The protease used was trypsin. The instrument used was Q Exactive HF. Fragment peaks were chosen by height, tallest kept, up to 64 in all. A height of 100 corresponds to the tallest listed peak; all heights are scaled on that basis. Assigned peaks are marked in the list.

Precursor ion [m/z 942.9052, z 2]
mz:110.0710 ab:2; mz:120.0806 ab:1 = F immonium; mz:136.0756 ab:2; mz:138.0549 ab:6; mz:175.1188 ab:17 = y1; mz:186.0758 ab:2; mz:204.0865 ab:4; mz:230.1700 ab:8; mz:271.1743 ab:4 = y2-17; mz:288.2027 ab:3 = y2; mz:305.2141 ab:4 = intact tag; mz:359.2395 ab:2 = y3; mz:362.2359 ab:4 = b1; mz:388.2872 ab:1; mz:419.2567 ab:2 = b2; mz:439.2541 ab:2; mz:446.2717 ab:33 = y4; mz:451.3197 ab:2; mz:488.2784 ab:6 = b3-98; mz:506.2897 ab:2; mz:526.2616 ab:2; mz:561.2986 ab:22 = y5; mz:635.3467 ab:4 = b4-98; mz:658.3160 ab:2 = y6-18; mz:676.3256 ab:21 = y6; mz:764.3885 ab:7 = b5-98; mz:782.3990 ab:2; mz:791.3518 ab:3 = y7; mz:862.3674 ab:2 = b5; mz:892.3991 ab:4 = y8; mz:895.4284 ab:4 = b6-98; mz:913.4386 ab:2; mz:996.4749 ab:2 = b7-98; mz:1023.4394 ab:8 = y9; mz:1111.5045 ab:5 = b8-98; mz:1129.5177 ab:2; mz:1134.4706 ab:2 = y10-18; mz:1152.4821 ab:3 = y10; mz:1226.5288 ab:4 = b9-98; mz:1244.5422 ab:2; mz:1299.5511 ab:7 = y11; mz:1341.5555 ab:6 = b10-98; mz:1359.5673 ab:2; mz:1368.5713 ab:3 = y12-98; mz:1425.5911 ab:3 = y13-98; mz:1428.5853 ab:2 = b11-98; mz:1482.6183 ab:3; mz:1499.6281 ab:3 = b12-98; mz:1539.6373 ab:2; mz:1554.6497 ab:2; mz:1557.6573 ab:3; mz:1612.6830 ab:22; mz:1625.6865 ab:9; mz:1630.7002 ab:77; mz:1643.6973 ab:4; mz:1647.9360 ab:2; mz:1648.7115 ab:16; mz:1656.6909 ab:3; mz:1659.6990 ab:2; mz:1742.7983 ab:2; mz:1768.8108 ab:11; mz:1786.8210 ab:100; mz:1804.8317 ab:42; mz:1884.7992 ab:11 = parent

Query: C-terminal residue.
Arginine (R)

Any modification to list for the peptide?
Yes (a TMTpro tag on the N-terminus and phosphorylation on S3).

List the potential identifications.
{"(tmtpro)-GGS(ph)FEMTDDDSAIR": "99%"}

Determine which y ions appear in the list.
y1, y2, y3, y4, y5, y6, y7, y8, y9, y10 and y11.

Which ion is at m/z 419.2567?
m/z: 419.2567 | Ion: b2 | Description: the first 2 residues (GG), charge 1+